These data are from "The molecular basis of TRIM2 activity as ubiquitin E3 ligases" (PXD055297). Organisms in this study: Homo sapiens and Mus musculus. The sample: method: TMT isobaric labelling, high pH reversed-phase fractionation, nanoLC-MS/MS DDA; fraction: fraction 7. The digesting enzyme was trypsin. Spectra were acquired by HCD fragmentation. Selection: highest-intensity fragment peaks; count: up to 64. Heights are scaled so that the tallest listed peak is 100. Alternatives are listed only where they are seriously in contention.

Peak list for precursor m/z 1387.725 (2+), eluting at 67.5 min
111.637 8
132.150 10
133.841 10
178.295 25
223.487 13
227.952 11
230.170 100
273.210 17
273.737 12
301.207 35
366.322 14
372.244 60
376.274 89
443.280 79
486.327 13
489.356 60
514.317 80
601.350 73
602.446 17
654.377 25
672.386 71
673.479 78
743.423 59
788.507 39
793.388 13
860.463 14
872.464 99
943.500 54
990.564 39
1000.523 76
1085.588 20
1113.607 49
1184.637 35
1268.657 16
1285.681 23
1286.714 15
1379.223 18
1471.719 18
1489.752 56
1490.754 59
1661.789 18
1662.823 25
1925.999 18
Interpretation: [TMT6plex]-AAAASAAEAGIATPGTEDSDDALLK[TMT6plex] (almost certain)
Modifications: a TMT 6/10/11-plex tag on the N-terminus and a TMT 6/10/11-plex tag on K25
Formula: C112[13C]8H198N28[15N]2O44
Theoretical neutral mass: 2773.4387 Da
Share of listed intensity explained: 82%
Cleavages seen: 19 of 24
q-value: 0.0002
Protein: 26S proteasome non-ATPase regulatory subunit 4 (Psmd4, O35226)
Location: 238-262
Measured neutral mass: 2773.435 Da
Residues the ladder does not order: P14-D18, S19-D20
Marked peaks: 376.274 = y_1 +K[TMT6plex] | 489.356 = y_2 +L | 602.446 = y_3 +L | 673.479 = y_4 +A | 788.507 = y_5 +D | 990.564 = y_7 +SD | 1489.752 = y_12 | 301.207 = b_1 +[TMT6plex]-A | 372.244 = b_2 +A | 443.280 = b_3 +A | 514.317 = b_4 +A | 601.350 = b_5 +S | 672.386 = b_6 +A | 743.423 = b_7 +A | 872.464 = b_8 +E | 943.500 = b_9 +A | 1000.523 = b_10 +G | 1113.607 = b_11 +I | 1184.637 = b_12 +A | 1285.681 = b_13 +T | 654.377 = b_6-H2O | 273.210 = a_1 | 230.170 = cleaved tag | 1490.754 = y_12 isotope